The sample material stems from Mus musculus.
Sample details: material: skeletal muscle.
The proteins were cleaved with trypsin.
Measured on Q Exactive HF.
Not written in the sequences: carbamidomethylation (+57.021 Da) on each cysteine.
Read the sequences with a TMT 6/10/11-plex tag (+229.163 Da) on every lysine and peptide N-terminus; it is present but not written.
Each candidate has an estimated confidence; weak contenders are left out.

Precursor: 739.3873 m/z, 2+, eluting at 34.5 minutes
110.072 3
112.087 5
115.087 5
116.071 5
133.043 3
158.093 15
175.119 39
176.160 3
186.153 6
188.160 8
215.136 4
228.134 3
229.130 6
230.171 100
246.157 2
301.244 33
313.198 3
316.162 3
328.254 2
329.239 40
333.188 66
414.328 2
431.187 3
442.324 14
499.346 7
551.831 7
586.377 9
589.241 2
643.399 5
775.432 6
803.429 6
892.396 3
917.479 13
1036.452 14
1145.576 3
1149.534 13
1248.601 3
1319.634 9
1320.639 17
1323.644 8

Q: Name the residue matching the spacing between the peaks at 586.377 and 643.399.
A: It works out to 57.022, which fits glycine (G) (residue mass 57.021).

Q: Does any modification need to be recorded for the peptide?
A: No modification to report.

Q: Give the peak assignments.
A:
y1	175.119
y2	246.157
y3	333.188
y8	892.396
y10	1036.452
y11	1149.534
b1	329.239
b2	442.324
b3	499.346
b4	586.377
b5	643.399
b6	803.429
b7	917.479
b9	1145.576
y1-NH3	158.093
y2-NH3	229.130
y3-NH3	316.162
y4-NH3	431.187
a1	301.244
a2	414.328
a6	775.432
internal NL	228.134
Imm-R-NH3	112.087
Imm-C(cam)	133.043
intact tag	230.171

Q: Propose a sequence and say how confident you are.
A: VIGSGCNLDSAR
ID confidence: firm, 99%

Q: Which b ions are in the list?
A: b1, b2, b3, b4, b5, b6, b7 and b9.